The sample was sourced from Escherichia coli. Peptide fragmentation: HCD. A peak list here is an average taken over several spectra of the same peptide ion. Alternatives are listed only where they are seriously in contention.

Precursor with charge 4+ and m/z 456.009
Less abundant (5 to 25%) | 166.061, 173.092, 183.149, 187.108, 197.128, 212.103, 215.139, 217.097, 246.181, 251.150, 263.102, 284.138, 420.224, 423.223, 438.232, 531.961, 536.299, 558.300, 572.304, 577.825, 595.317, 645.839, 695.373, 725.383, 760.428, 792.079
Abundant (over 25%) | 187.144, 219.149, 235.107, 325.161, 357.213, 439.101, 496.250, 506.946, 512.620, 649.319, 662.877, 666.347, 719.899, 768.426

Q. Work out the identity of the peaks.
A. 246.181 [y2], 197.128 [y3^2+], 760.428 [y7], 577.825 [y10^2+], 662.877 [y12^2+], 719.899 [y13^2+], 768.426 [y14^2+], 512.620 [y14^3+], 536.299 [y15^3+], 215.139 [b2], 187.144 [a2]

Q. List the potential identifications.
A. ITAPNGLHTRPAAQFVK (99%)

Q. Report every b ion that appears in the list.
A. b2.

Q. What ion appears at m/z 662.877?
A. m/z 662.877 is due to y12^2+, that is, the last 12 residues (GLHTRPAAQFVK), charge 2+.